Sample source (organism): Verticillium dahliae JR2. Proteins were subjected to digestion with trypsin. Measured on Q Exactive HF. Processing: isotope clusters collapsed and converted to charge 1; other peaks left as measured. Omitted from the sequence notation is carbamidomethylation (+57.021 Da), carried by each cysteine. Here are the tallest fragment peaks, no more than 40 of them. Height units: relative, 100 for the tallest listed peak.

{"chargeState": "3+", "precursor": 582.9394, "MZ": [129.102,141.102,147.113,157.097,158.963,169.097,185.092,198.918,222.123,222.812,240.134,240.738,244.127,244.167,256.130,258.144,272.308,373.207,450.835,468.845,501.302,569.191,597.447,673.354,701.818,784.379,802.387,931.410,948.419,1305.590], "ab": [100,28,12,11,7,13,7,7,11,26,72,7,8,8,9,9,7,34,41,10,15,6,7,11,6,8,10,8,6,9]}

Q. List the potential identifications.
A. EKSPATSDEEGDKPEK
Assignment confidence: high
Lower-ranked matches: -

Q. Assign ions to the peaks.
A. y1-H2O+ 129.102, y1+ 147.113, b2-H2O+ 240.134, internal-SPA 256.130, b2+ 258.144, y3+ 373.207, y4+ 501.302, y6+ 673.354, y13++ 701.818, y7-H2O+ 784.379, y7+ 802.387